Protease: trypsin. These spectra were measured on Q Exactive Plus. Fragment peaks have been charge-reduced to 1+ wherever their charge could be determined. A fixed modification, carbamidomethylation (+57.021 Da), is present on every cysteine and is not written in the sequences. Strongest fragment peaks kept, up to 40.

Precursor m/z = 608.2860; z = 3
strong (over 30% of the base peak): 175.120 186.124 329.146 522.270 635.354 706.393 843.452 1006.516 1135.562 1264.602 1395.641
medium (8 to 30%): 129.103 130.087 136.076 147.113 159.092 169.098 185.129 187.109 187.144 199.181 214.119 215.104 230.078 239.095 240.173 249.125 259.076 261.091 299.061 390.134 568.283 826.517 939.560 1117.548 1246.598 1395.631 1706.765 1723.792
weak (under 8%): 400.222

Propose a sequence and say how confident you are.
VDNVMEEYHAIFAER, high, 99%

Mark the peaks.
136.076: imm. Y
175.120: y1
185.129: int AI
186.124: int NV-CO
187.109: a2
214.119: int NV
215.104: b2
230.078: int DN
261.091: int ME
329.146: b3
390.134: int MEE
522.270: y4
568.283: y9 2+
635.354: y5
706.393: y6
843.452: y7
1006.516: y8
1117.548: y9-H2O
1135.562: y9
1246.598: y10-H2O
1264.602: y10
1395.641: y11
1706.765: y14-NH3
1723.792: y14

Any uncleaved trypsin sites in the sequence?
Missed sites: 0.

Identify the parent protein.
Transcriptional activator protein NhaR (DM877_07275, A0A4Q2E9Y7), residues 261 to 275 (shared; other genes: 6).

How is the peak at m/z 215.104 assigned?
The signal at m/z 215.104 corresponds to b2, namely the first 2 residues (VD), charge 1+.